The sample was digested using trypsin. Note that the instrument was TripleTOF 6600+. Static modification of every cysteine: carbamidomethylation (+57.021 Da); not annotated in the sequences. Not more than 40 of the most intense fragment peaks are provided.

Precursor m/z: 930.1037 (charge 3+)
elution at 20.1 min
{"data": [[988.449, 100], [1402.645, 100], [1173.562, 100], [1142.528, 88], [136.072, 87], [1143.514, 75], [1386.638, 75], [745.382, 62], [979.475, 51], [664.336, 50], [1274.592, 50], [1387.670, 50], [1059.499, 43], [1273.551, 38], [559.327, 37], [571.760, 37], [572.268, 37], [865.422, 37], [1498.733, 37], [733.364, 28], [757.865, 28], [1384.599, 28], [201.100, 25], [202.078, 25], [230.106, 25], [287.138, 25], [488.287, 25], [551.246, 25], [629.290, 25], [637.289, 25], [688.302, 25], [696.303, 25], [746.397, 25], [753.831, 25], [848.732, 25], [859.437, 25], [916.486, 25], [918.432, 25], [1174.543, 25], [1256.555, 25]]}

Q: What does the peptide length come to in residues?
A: Residue count: 26.

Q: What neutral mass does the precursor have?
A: Neutral mass: 2787.289 Da; formula: (m/z − 1.00728) × 3.

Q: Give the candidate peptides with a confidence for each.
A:
1) GHLENISNNYMIGATNAENGEANNLK, 0.99

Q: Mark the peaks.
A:
287.138: ATN internal
488.287: y4
559.327: y5
571.760: b10²⁺
629.290: y12-NH3²⁺
637.289: b11²⁺
664.336: b6
733.364: b7-H2O
745.382: y7
757.865: b14²⁺
859.437: y8
865.422: b8
979.475: b9
1059.499: y10
1142.528: b10
1173.562: y11
1256.555: b11-NH3
1273.551: b11
1274.592: y12
1386.638: b12
1402.645: y14
1498.733: y15-NH3

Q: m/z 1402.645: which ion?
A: m/z 1402.645 is y14: the last 14 residues (GATNAENGEANNLK), charge 1+.

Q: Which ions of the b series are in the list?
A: b6, b8, b9, b10, b11, b12 and b14.

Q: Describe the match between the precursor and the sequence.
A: The m/z should be 930.1033 in theory, so the error is +0.4 ppm.